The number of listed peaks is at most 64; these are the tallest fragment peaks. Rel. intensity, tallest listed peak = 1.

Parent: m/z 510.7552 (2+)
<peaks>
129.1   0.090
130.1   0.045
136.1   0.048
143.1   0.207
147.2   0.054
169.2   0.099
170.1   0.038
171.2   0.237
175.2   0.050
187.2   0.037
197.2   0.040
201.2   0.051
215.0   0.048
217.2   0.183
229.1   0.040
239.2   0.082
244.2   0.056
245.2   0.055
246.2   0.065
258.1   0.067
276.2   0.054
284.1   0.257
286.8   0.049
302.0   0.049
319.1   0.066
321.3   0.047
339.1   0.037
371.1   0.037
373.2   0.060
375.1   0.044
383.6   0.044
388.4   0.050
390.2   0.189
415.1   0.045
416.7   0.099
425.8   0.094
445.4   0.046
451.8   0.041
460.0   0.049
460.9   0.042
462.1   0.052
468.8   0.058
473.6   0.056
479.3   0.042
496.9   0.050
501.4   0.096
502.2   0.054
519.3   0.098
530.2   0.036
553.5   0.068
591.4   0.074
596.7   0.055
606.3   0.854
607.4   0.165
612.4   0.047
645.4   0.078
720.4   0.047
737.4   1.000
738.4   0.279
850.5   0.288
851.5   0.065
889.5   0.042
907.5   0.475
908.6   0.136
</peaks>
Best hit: LGIMSENEK
Confidence: 99%
Competing matches: none in contention
Elemental formula: C42H73N11O16S; Monoisotopic mass: 1019.4957 Da; Precursor error: +0.1 ppm; Intensity explained: 66%; Order taken from the database: none
Matched peaks:
737.4	y6
606.3	y5
907.5	y8
850.5	y7
738.4	y6 isotope
284.1	b3
171.2	b2
143.1	a2
390.2	y3
607.4	y5 isotope
908.6	y8 isotope
416.7	y7-H2O++
519.3	y4
425.8	y7++
129.1	y1-H2O
851.5	y7 isotope
276.2	y2
147.2	y1
720.4	y6-NH3
889.5	y8-H2O

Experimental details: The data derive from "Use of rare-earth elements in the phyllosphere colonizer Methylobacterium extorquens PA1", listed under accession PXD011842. organism=Methylorubrum extorquens PA1. The sample: strain: PA1; material: bacterial cells. The protein sample was treated with trypsin for digestion. Peptides were fragmented with HCD and the spectra were recorded on Orbitrap Fusion. MS2 resolution: low (0.5 m/z tolerance).